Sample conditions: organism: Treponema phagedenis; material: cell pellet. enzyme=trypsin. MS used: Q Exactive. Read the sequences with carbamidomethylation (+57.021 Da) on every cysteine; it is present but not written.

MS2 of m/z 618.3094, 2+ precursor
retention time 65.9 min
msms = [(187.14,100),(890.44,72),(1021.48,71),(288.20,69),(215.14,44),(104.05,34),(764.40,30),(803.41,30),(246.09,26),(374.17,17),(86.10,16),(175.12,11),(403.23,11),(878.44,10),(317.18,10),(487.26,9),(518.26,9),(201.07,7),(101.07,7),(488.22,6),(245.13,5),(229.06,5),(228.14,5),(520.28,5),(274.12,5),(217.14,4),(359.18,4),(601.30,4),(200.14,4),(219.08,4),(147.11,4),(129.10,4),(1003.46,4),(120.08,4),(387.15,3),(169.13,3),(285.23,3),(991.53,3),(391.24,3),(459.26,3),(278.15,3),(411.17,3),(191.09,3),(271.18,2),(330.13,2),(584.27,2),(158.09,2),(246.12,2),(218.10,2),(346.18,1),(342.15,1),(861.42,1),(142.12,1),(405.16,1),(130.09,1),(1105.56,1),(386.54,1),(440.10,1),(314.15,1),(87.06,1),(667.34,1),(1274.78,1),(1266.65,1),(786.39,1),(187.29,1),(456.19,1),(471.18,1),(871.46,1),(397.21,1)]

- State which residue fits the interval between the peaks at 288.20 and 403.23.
  Delta = 115.03; match: aspartate (D) (residue mass 115.03).

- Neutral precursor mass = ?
  1234.604 Da, i.e. (m/z − 1.00728) × 2.

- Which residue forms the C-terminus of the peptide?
  The residue is arginine (R).

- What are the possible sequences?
  TLMSWVDDIR
Reliability: secure

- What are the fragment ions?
  y1 (175.12), y2 (288.20), y3 (403.23), y4 (518.26), y6 (803.41), y7 (890.44), y8 (1021.48), b2 (215.14), b3 (346.18), y1-NH3 (158.09), y2-NH3 (271.18), y6-NH3 (786.39), y8-H2O (1003.46), a2 (187.14), internal MS-CO (191.09), internal MS-H2O (201.07), internal MS (219.08), internal SW-CO (246.12), internal SW (274.12), internal VDD (330.13), internal MSW-H2O (387.15), internal MSW (405.16), internal SWVD (488.22), imm L/I (86.10), imm M (104.05)

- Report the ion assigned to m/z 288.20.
  The peak at m/z 288.20 belongs to y2, i.e. the last 2 residues (IR), charge 1+.